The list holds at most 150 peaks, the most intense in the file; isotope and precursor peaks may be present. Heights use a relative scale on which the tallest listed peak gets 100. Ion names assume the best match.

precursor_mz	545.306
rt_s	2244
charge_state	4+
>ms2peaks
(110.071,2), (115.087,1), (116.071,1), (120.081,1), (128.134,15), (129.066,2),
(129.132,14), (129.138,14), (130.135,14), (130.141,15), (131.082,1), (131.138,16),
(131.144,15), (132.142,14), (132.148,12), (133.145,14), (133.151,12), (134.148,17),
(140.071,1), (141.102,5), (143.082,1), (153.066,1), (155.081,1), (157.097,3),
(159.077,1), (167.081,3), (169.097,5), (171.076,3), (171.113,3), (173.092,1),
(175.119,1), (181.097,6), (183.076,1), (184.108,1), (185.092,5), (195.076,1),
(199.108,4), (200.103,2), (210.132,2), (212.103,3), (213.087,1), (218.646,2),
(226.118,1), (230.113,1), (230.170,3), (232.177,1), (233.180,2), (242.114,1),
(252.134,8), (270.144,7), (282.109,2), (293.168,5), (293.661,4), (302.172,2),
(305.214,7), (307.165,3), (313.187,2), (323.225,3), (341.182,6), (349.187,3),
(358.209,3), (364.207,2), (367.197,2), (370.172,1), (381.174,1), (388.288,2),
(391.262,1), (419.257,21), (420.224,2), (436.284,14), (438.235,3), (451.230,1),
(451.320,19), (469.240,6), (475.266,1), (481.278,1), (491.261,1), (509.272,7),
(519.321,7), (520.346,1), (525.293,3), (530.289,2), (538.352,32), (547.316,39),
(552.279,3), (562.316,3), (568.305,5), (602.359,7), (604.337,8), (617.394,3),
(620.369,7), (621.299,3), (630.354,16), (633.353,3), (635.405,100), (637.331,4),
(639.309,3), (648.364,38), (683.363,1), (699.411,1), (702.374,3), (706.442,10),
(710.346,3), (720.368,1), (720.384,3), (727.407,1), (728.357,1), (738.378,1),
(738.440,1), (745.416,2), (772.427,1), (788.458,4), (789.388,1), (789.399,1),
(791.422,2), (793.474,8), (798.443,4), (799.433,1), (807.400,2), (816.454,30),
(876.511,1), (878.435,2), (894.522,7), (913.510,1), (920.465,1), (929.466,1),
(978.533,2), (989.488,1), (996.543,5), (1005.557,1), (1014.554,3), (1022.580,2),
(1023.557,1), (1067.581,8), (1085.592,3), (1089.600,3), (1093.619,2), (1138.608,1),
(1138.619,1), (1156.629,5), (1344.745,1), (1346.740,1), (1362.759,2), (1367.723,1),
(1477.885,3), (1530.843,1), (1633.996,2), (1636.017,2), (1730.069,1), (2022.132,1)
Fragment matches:
y3: 635.405
b2: 547.316
b3: 648.364
y2: 538.352
b5: 816.454
b1: 419.257
y1: 451.320
tag reporter: 134.148
b3-18: 630.354
tag reporter: 131.138
tag reporter: 131.144
tag reporter: 128.134
tag reporter: 130.141
tag reporter: 132.142
tag reporter: 133.145
tag reporter: 129.138
tag reporter: 130.135
tag reporter: 129.132
tag reporter: 133.151
tag reporter: 132.148
y4: 706.442
internal TPA-18: 252.134
y5: 793.474
b8-18: 1067.581
whole tag: 305.214
y6: 894.522
a2: 519.321
a3: 620.369
internal TPA: 270.144
internal PAPTAA: 509.272
internal APTA: 341.182
internal PTAAQ: 469.240
internal TP-18: 181.097
internal PA: 169.097
internal PA-28: 141.102
b9: 1156.629
internal PS: 185.092
b7-18: 996.543
b5-18: 798.443
a5: 788.458
internal TP: 199.108
b7: 1014.554
internal PAPTA: 438.235
precursor(2+): 1089.600
b8: 1085.592
internal PS-18: 167.081
y10(2+): 633.353
internal PS-28: 157.097
internal TP-28: 171.113
internal QT-18: 212.103
y3-18: 617.394
y7: 1022.580
internal TPAP: 367.197
y8: 1093.619
internal AQ: 200.103
b4: 745.416
y11: 1362.759
b2-17: 530.289
y7-17: 1005.557
y2-18: 520.346
b5-17: 799.433
y11-18: 1344.745
a1: 391.262
internal QT: 230.113
y13: 1530.843
b9-18: 1138.619
internal AA: 143.082
internal AA-28: 115.087
b4-18: 727.407
b6: 913.510
internal SA: 159.077
y6-18: 876.511
internal SA-28: 131.082
internal TA-18: 155.081
internal TA: 173.092
b11-18: 1367.723
Leading candidate: [TMTpro]-NQTPAPTAAQTSAPSK[TMTpro]
ID confidence: 99%
PTMs: a TMTpro tag on the N-terminus and a TMTpro tag on K16 | Elemental formula: C81[13C]14H158N22[15N]4O31 | Theoretical neutral mass: 2177.1937 Da | Backbone bonds with an ion: 15 of 15 | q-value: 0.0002 | Source protein: Disco-interacting protein 2 homolog B (Dip2b, A0ABK0M0J6) | Location: 68-83 | Organism: Rattus norvegicus | Order taken from the database: none

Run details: Source organism: Rattus norvegicus. Conditions of this sample: material: hippocampus; time: aged (70 weeks old at start); tmt mix: ethanol gavage and water gavage rats; fraction: 1. The protein sample was treated with trypsin for digestion. Mass spectrometer used: Q Exactive HF.